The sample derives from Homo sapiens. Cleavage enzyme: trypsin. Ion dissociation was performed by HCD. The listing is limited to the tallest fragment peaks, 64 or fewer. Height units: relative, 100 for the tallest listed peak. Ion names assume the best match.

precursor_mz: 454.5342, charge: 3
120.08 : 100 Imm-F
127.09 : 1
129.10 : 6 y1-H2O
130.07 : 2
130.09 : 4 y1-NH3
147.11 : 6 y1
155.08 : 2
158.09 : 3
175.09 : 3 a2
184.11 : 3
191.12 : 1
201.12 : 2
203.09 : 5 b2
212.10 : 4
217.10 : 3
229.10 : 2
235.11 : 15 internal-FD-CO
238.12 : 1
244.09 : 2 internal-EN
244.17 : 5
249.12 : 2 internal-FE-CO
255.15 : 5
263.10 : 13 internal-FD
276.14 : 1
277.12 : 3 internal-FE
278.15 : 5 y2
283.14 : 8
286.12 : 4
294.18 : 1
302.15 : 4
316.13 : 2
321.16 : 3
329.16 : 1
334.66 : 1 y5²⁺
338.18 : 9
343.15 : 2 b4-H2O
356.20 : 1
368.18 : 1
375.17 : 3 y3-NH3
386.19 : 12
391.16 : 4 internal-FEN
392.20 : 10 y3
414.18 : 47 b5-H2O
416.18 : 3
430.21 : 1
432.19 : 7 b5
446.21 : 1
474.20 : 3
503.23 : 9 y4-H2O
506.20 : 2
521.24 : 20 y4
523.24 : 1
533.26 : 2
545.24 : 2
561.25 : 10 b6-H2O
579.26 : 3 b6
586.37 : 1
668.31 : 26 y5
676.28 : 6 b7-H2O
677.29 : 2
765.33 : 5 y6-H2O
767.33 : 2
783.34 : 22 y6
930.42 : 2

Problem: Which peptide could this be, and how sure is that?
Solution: MAGTAFDFENMK 99%

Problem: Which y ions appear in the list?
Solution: y1, y2, y3, y4, y5 and y6.

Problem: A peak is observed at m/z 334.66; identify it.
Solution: m/z 334.66, ion y5²⁺, the last 5 residues (FENMK), charge 2+.